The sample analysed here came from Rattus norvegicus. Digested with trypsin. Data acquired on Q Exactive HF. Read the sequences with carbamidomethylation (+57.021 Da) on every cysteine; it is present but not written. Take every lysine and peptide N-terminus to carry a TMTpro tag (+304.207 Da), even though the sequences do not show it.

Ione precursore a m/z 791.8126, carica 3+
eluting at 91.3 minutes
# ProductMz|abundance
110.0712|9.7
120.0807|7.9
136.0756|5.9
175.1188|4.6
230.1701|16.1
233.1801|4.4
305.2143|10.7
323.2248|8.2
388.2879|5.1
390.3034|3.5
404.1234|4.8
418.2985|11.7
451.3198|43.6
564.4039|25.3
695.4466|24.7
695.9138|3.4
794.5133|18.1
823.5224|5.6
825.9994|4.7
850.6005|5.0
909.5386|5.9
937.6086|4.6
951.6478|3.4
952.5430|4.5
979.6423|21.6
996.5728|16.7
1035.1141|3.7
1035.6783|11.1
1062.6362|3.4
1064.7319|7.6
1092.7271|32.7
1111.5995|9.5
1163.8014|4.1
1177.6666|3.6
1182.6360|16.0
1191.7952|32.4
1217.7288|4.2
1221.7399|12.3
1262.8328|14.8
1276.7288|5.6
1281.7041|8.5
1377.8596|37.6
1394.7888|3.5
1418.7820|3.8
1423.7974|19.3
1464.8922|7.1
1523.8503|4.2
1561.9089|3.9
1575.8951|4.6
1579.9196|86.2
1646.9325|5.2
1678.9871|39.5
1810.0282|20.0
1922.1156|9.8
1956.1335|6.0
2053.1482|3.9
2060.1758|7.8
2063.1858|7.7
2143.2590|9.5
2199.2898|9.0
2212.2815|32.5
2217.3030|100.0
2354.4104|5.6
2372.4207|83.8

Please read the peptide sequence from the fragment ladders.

The precursor at m/z 791.8126 with charge 3+ has a neutral mass of 2372.416 Da.

y ladder from the C-terminus, baseline water + proton = 19.018:
y1 451.3198: +432.3020 = K(+304.21)
y2 564.4039: +113.0841 = L/I
y3 695.4466: +131.0427 = M
y4 794.5133: +99.0667 = V
y5 909.5386: +115.0253 = D
y6 996.5728: +87.0342 = S
y7 1111.5995: +115.0267 = D
y8 1182.6360: +71.0365 = A
y9 1281.7041: +99.0681 = V
y10 1394.7888: +113.0847 = L/I
y12 1956.1335: +561.3447 = perhaps E + K(+304.21) (order unknown)
Spacing between the final y ion and MH+: 417.29 = L/I with the terminal +304.21

Series: b; read from: N-terminus; start: a proton (1.007):
b1 418.2985: +417.2912 = L/I with the terminal +304.21
b2 850.6005: +432.3020 = K(+304.21)
b3 979.6423: +129.0418 = E
b4 1092.7271: +113.0848 = L/I
b5 1191.7952: +99.0681 = V
b6 1262.8328: +71.0376 = A
b7 1377.8596: +115.0268 = D
b8 1464.8922: +87.0326 = S
b9 1579.9196: +115.0274 = D
b10 1678.9871: +99.0675 = V
b11 1810.0282: +131.0411 = M
Step from the final b ion to the whole peptide (MH+ - H2O): 545.38 = perhaps K(+304.21) + L/I (order unknown)

The match is LKEIVADSDVMLK (calculated mass 2372.417 Da). Telling L from I takes more than these masses.

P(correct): 99%
Identified fragments: tag ion at 305.2143, a1 at 390.3034, b1 at 418.2985, y1 at 451.3198, y2 at 564.4039, y3 at 695.4466, y4 at 794.5133, b2 at 850.6005, y5 at 909.5386, a3 at 951.6478, b3 at 979.6423, y6 at 996.5728, a4 at 1064.7319, b4 at 1092.7271, y7 at 1111.5995, a5 at 1163.8014, y8 at 1182.6360, b5 at 1191.7952, b6 at 1262.8328, y9 at 1281.7041, b7 at 1377.8596, y10 at 1394.7888, b8 at 1464.8922, b9-18 at 1561.9089, b9 at 1579.9196, b10 at 1678.9871, b11 at 1810.0282, y12 at 1956.1335